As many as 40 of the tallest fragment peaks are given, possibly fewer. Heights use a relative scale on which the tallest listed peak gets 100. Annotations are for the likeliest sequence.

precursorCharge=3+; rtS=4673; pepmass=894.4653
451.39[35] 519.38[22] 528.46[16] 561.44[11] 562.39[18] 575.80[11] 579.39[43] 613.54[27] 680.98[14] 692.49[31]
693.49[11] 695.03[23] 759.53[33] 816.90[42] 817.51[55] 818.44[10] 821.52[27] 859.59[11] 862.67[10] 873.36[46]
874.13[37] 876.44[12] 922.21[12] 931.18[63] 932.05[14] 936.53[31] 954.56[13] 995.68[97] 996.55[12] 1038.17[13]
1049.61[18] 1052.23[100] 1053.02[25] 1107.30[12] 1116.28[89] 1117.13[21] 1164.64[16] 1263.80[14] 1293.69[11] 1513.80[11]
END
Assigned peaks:
y1 +K(+304.21) 451.39
y2 +Q 579.39
y3 +L 692.49
y4 +E 821.52
y5 +D 936.53
y6 +L 1049.61
y7 +D 1164.64
y8 +E 1293.69
y10 +GY 1513.80
b5 954.56
b6++ +T 528.46
b8++ +LG 613.54
b9++ +Y 695.03
b10++ +E 759.53
b11++ +D 816.90
b12++ +L 873.36
b13++ +D 931.18
b14++ +E 995.68
b15++ +L 1052.23
b16++ +Q 1116.28
y2-H2O 561.44
y2-NH3 562.39
b13-H2O++ 922.21
b16-H2O++ 1107.30
y3 13C 693.49
Proposed sequence: (+304.21)-MFAYHTLGYEDLDELQK(+304.21), very high, 99%
PTMs: a TMTpro tag on the N-terminus and a TMTpro tag on K17
Monoisotopic mass: 2680.3704 Da
Intensity explained: 75%
Measured neutral mass: 2680.374 Da
Order not shown by the fragments: M1-H5

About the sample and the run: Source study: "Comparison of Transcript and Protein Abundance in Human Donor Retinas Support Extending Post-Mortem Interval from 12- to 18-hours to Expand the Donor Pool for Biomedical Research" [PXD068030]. Sampled organism(s): Homo sapiens. Sample details: material: retina (macular punch inferior to fovea); mixed in multiplex: post-mortem interval 12 h and 18 h, 7 donors; fraction: high pH fraction 30% acetonitrile. Peptides were generated by digestion with trypsin. Fragmentation: CID; instrument: Orbitrap Eclipse. MS2 resolution: low (0.5 m/z tolerance).